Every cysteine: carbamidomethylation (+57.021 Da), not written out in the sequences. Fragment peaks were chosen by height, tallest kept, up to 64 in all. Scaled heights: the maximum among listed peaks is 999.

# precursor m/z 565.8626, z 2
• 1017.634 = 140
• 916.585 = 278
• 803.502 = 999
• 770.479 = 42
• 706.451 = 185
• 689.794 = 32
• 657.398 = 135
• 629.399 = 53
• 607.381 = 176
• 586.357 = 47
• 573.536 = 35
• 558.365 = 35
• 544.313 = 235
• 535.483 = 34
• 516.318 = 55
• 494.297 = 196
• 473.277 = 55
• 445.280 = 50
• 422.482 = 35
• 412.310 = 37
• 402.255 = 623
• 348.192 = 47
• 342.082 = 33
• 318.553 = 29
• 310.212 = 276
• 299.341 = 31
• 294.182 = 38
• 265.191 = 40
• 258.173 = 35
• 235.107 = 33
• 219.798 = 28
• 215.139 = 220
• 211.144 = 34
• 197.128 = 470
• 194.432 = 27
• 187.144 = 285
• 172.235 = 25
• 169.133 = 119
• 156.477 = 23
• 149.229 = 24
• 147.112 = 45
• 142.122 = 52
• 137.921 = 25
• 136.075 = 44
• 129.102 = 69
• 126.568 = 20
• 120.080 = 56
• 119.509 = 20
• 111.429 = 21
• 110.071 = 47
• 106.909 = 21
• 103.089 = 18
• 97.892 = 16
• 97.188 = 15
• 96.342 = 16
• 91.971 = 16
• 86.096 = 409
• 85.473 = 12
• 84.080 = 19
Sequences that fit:
#1 LTLPVIYALK 0.99
Mass error: -0.4 ppm
Bond coverage: 7 of 9
Order taken from the database: Y7-L9
Peaks accounted for: 803.502 y(7)+, 402.255 y(7)++, 197.128 b(2)-H2O+, 86.096 L/I immonium, 187.144 a(2)+, 916.585 y(8)+, 310.212 b(3)-H2O+, 544.313 int. PVIYA, 215.139 b(2)+, 494.297 y(4)+, 706.451 y(6)+, 607.381 y(5)+, 1017.634 y(9)+, 657.398 int. PVIYAL, 129.102 y(1)-H2O+, 473.277 int. PVIY, 348.192 int. IYA, 147.112 y(1)+, 136.075 Y immonium, 211.144 int. LP, 235.107 int. YA, 84.080 K-NH3 immonium

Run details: The sample was sourced from Prevotella intermedia ATCC 25611 = DSM 20706. Experimental condition: strain: ATCC 25611. Enzymatic digestion was performed using trypsin. Acquired on Orbitrap Fusion Lumos.